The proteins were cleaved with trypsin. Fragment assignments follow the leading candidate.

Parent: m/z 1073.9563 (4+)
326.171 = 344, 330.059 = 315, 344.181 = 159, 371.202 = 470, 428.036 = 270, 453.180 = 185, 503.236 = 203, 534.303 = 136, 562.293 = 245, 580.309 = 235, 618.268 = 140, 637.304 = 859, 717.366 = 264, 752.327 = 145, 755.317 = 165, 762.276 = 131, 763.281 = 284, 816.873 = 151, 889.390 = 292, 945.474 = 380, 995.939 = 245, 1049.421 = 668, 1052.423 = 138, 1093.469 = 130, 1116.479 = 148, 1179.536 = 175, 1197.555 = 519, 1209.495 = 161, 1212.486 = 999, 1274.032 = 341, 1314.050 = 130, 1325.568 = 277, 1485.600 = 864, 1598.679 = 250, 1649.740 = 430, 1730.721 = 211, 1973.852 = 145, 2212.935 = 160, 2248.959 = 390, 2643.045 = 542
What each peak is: 371.202 y3 +HSK | 637.304 y5 +HE | 752.327 y6 +D | 889.390 y7 +H | 1049.421 y8 +C(cam) | 1212.486 y9 +Y | 1325.568 y10 +L | 1485.600 y11 +C(cam) | 1598.679 y12 +L | 1209.495 y19 2+ | 344.181 b3 +ELT | 580.309 b5 +VH | 717.366 b6 +H | 945.474 b8 +ID | 1197.555 b10 +HD | 1649.740 b14 | 995.939 b17 2+ +PED | 2248.959 b20 +GSN | 326.171 b3-H2O | 562.293 b5-H2O | 1973.852 b17-NH3 | 1116.479 b20-NH3 2+ | 503.236 int. HHID
Top candidate: ELTVHHIDHDHSNNPEDGSNWEMLC(cam)LYC(cam)HDHEHSK
Estimated confidence: 99%
Modifications: carbamidomethylation on C25 and carbamidomethylation on C28 | Elemental formula: C180H258N56O62S3 | Calculated monoisotopic mass: 4291.7919 Da | Precursor mass error: +1.0 ppm | Backbone bonds with an ion: 18 of 34 | Order taken from the database: E1-T3, V4-H5, I7-D8, H9-D10, H11-N14, P15-E16, G18-N20, W21-M23, H31-E32, H33-K35